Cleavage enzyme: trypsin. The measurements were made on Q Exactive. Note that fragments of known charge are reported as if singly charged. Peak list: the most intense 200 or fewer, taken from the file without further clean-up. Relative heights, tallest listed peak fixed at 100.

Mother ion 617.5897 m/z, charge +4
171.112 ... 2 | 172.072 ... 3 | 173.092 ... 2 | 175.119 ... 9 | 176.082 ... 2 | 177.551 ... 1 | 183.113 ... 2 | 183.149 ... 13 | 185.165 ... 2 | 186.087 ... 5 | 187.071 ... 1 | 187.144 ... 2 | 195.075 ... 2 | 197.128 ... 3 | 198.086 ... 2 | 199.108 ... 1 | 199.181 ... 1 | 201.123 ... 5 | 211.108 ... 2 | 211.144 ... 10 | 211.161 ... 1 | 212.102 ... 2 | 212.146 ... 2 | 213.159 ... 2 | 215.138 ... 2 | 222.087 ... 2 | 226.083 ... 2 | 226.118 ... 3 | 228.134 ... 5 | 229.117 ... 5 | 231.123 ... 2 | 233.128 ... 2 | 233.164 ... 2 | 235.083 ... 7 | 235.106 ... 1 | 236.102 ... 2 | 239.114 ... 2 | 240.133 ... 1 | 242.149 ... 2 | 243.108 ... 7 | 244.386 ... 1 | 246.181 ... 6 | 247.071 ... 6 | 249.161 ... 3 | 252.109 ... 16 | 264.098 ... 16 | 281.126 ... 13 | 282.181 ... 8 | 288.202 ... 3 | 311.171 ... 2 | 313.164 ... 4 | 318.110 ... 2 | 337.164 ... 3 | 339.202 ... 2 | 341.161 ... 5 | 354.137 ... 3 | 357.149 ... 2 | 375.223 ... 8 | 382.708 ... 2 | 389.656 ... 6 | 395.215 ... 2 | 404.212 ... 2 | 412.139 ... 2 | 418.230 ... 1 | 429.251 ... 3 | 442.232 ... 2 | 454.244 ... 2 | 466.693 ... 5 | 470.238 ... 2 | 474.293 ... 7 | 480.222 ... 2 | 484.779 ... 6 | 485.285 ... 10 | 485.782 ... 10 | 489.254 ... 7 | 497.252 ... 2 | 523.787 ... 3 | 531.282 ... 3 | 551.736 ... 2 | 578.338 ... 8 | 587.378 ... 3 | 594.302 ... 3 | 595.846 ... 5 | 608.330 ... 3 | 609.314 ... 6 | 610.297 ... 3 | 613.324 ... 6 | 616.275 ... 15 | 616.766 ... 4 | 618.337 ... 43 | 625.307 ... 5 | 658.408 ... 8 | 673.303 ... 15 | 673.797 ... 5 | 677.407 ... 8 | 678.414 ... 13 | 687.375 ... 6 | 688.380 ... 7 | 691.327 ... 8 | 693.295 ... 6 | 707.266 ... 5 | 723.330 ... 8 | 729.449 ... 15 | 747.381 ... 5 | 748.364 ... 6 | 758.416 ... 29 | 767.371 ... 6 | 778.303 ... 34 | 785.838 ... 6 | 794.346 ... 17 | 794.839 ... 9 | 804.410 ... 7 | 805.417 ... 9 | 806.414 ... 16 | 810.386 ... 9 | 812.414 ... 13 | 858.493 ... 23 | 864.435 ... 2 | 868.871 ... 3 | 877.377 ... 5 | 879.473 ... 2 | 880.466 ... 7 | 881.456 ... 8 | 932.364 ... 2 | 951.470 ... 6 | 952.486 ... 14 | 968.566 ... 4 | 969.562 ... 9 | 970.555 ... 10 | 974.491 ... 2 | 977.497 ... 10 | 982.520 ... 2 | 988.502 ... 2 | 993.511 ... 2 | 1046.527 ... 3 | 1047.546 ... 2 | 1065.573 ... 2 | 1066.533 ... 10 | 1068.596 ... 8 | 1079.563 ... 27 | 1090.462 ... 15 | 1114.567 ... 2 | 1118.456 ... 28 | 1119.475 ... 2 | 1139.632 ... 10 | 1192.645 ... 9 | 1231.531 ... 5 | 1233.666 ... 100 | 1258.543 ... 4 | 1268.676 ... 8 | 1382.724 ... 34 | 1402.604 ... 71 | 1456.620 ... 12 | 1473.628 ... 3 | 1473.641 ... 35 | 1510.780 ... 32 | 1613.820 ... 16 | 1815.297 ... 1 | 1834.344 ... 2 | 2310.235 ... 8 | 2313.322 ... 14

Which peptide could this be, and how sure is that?
ALRKPC(cam)QTIAENAGVEAALVVEK, probability 0.98

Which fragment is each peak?
1382.724: b12
1510.780: b14
858.493: y8
729.449: y7
1139.632: b10
805.417: b15^2
375.223: y3
1268.676: b11
1068.596: b9
658.408: y6
474.293: y4
613.324: precursor-17^4
747.381: b14-17^2
587.378: y5